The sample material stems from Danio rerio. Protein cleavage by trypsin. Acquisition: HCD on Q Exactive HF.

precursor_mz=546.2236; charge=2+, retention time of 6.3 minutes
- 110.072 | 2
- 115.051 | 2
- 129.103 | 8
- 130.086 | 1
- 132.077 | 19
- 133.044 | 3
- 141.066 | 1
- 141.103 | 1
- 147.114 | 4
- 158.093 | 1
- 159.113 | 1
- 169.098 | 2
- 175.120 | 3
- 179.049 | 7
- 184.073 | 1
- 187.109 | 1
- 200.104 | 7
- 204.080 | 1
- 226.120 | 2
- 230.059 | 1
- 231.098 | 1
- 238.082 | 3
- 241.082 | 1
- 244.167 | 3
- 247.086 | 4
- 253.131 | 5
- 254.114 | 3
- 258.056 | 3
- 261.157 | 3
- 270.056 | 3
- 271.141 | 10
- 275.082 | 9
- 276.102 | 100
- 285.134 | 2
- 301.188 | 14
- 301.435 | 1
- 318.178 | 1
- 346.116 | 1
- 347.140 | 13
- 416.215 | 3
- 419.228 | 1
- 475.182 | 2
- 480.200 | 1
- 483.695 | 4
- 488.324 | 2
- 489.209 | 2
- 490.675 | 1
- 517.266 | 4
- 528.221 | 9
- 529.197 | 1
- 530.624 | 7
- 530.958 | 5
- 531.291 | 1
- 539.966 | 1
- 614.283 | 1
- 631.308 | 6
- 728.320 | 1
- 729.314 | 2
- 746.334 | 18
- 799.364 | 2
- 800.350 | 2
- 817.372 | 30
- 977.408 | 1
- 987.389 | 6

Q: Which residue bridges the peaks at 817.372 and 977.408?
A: Spacing 160.036 -> cysteine (C) with carbamidomethylation, residue mass 160.031.

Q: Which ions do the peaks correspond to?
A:
m/z 147.114: y1
m/z 244.167: y2
m/z 301.188: y3
m/z 416.215: y4
m/z 517.266: y5
m/z 631.308: y6
m/z 746.334: y7
m/z 817.372: y8
m/z 977.408: y9
m/z 489.209: y9++
m/z 275.082: b2
m/z 346.116: b3
m/z 129.103: y1-H2O
m/z 130.086: y1-NH3
m/z 614.283: y6-NH3
m/z 728.320: y7-H2O
m/z 729.314: y7-NH3
m/z 799.364: y8-H2O
m/z 800.350: y8-NH3
m/z 480.200: y9-H2O++
m/z 258.056: b2-NH3
m/z 247.086: a2
m/z 133.044: immonium C(cam)

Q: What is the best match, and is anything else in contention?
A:
* NC(cam)ADNTDGPK, confident, 99%